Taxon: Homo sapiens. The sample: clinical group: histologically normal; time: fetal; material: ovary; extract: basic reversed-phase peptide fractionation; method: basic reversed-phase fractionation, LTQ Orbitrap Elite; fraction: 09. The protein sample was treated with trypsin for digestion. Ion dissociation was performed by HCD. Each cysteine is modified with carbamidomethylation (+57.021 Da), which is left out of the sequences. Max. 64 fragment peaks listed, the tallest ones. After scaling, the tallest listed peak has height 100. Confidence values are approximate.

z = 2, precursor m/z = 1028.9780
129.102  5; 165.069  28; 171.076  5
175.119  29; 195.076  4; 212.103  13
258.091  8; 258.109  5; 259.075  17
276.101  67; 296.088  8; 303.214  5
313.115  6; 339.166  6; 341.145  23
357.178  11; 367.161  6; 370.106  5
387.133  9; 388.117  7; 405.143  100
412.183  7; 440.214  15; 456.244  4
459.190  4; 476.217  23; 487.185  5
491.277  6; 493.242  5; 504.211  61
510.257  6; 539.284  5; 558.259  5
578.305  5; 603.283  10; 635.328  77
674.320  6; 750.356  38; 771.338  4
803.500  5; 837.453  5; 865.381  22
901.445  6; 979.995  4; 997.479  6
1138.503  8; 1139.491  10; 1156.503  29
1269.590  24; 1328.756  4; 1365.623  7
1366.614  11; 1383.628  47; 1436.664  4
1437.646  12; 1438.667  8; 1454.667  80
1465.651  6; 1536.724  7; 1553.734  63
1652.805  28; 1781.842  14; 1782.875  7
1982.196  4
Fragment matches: 175.119 (y1) | 212.103 (b2-CH4SO) | 258.091 (b2-H2O) | 258.109 (int QE) | 259.075 (b2-NH3) | 276.101 (b2) | 303.214 (y2) | 339.166 (int QEV-H2O) | 341.145 (b3-CH4SO) | 357.178 (int QEV) | 387.133 (b3-H2O) | 388.117 (b3-NH3) | 405.143 (b3) | 440.214 (b4-CH4SO) | 456.244 (int QEVV) | 476.217 (a4) | 487.185 (b4-NH3) | 491.277 (y4) | 504.211 (b4) | 539.284 (b5-CH4SO) | 578.305 (y5) | 603.283 (b5) | 635.328 (y6) | 674.320 (b6) | 750.356 (y7) | 771.338 (b7-NH3) | 865.381 (y8) | 901.445 (b8) | 1138.503 (y10-H2O) | 1156.503 (y10) | 1269.590 (y11) | 1365.623 (y12-H2O) | 1366.614 (y12-NH3) | 1383.628 (y12) | 1436.664 (y13-H2O) | 1437.646 (y13-NH3) | 1454.667 (y13) | 1553.734 (y14) | 1652.805 (y15) | 1781.842 (y16)
Best candidate: M[Oxidation]QEVVANLQYDDGSGMKR
Estimated confidence: 0.99
PTMs: oxidation on M1 | Precursor mass error: +3.0 ppm | Share of listed intensity explained: 85% | Source protein: DNA damage-binding protein 1 (DDB1, Q16531) | Protein positions: 1105-1122 | Measured neutral mass: 2055.941 Da | Order not fixed by the main ion series: M1-Q2, Q9-Y10, G15-M16